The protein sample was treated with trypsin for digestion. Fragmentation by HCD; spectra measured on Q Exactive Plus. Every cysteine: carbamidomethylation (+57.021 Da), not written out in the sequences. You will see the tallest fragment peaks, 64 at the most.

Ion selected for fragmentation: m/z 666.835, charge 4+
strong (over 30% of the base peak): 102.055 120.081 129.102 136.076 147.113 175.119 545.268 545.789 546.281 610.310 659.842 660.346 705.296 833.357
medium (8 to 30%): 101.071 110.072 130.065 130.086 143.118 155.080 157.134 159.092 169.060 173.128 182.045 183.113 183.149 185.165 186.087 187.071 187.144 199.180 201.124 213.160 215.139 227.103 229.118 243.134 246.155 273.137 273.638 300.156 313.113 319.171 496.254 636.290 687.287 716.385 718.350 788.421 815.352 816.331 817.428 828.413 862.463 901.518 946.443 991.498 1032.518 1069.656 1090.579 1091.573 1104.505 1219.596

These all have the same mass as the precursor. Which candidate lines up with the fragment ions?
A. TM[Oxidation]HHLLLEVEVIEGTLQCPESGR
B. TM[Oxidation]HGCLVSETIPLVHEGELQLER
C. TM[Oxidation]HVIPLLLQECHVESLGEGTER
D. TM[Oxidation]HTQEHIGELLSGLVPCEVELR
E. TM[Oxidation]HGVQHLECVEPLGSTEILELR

A = TM[Oxidation]HHLLLEVEVIEGTLQCPESGR. b and y ions matched in the spectrum: 18 for A, 2 for B, 1 for C, 1 for D and 1 for E.

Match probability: 0.99
Ion assignments: 545.27 [y5], 610.31 [b10²⁺], 705.30 [y6], 175.12 [y1], 545.79 [b9²⁺], 660.35 [b11²⁺+i], 102.06 [imm(E)], 659.84 [b11²⁺], 833.36 [y7], 110.07 [imm(H)], 496.25 [b8²⁺], 201.12 [internal-EV-CO], 243.13 [internal-LE], 215.14 [internal-TL], 229.12 [internal-EV], 991.50 [b8], 187.07 [internal-EG], 101.07 [imm(Q)], 319.17 [y3], 169.06 [internal-EG-H2O], 300.16 [internal-IEG], 716.39 [b12²⁺], 816.33 [y7-NH3], 946.44 [y8], 187.14 [internal-TL-CO], 1104.51 [y10], 636.29 [b5], 185.17 [internal-VI-CO], 1219.60 [b10], 273.14 [y5²⁺], 815.35 [y7-H2O], 213.16 [internal-VI], 1091.57 [b9+i], 227.10 [internal-PE], 828.41 [y15-H2O²⁺], 1090.58 [b9], 687.29 [y6-H2O], 862.46 [b7]